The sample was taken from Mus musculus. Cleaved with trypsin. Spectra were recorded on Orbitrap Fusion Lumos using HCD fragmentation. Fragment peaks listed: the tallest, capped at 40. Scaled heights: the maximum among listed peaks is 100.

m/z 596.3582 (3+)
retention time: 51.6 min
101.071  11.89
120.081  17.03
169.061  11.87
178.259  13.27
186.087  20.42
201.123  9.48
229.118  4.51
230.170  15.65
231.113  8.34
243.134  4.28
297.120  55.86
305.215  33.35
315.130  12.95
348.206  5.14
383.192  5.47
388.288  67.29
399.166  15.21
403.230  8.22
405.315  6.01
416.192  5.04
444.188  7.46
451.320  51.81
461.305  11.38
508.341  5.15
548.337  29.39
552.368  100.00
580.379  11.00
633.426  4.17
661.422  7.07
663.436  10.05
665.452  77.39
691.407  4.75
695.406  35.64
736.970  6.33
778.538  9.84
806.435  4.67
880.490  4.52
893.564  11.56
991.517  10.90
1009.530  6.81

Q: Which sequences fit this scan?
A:
1. EGQFK(+304.21)DIITK(+304.21), 99%

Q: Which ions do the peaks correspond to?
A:
| m/z | ion |
|---|---|
| 101.071 | Imm-Q |
| 120.081 | Imm-F |
| 169.061 | b2-H2O |
| 186.087 | internal GQ |
| 201.123 | internal DI-CO |
| 229.118 | internal DI |
| 297.120 | b3-H2O |
| 305.215 | whole tag |
| 315.130 | b3 |
| 444.188 | b4-H2O |
| 451.320 | y1 |
| 548.337 | internal K(+304.21)D |
| 552.368 | y2 |
| 580.379 | internal FK(+304.21) |
| 661.422 | internal K(+304.21)DI |
| 663.436 | y6^2+ |
| 665.452 | y3 |
| 695.406 | internal FK(+304.21)D |
| 736.970 | y7^2+ |
| 778.538 | y4 |
| 893.564 | y5 |
| 991.517 | b6-H2O |
| 1009.530 | b6 |

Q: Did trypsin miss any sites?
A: The number of missed sites is 1: after K5.

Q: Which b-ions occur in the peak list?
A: b3 and b6.